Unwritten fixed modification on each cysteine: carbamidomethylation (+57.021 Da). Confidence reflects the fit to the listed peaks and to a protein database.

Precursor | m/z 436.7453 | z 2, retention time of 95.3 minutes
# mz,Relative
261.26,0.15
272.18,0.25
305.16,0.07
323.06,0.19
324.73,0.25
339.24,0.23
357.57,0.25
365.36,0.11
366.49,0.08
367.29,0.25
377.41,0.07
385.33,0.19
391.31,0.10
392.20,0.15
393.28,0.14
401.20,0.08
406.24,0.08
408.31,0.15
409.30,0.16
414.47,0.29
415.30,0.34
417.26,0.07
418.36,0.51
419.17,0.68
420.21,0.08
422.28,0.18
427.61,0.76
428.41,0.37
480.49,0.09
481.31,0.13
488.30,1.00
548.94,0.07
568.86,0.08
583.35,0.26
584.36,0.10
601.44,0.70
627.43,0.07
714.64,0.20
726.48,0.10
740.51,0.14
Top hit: (+43.01)-DLLNNLK - likely
Matched peaks: [(488.30, "y4"), (601.44, "y5"), (714.64, "y6"), (272.18, "b2"), (385.33, "b3"), (726.48, "b6"), (367.29, "b3-H2O"), (481.31, "b4-H2O"), (427.61, "parent-H2O^2")]

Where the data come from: The sample was prepared from Bacillus subtilis subsp. subtilis str. 168. Sample conditions: strain: 168 trp+; material: cells; extract: Lys-C digest; method: LTQ Orbitrap Elite, CID. Fragmentation = CID. Fragment masses are of low resolution, good to about 0.5 m/z.